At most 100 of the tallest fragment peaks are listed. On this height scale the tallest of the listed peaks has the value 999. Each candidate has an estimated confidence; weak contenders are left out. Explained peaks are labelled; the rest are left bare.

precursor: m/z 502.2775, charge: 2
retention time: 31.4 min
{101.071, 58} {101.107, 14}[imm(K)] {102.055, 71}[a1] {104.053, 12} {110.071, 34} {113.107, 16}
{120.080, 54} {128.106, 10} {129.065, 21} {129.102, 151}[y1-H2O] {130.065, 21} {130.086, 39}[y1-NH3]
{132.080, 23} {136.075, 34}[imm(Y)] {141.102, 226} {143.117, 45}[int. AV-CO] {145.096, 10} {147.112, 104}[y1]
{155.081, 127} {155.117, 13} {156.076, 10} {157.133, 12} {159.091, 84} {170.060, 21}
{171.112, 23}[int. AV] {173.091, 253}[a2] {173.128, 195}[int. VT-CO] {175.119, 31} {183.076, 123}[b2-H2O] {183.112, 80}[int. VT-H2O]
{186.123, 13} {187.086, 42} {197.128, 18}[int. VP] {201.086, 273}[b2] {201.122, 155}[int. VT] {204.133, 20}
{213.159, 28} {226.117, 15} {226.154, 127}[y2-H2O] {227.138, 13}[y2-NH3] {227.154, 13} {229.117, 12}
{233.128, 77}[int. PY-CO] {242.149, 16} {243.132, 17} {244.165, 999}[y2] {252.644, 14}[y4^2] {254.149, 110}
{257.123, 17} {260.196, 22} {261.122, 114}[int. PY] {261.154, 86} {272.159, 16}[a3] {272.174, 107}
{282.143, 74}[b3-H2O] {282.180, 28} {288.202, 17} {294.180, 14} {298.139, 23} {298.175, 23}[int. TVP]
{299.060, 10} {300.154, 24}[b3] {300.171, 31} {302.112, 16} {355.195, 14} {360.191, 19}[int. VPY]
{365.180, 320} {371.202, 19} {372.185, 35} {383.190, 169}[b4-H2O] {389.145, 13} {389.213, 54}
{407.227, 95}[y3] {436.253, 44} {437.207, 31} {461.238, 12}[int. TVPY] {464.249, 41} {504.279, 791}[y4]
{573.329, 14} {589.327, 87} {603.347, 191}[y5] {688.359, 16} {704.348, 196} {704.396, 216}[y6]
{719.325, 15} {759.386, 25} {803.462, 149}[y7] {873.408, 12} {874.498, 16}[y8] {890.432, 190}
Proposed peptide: EAVTVPYPK
Confidence in the match: confident, 99%
Modified residues: none; Formula: C47H74N10O14; Calculated monoisotopic mass: 1002.5386 Da; Error: +1.8 ppm; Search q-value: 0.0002; Protein: ATP synthase subunit d, mitochondrial (LOC116302693, A0A6P8ILQ7); Location: 75-83; Precursor neutral mass: 1002.540 Da; Peptide ends: one end was not made by the enzyme; Order not shown by the fragments: none

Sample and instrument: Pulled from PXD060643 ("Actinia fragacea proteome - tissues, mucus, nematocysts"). Origin (species): Actinia fragacea. The sample: extract: SDT buffer protein extract, trypsin digest. Digest: trypsin. The mass spectrometer was Q Exactive HF.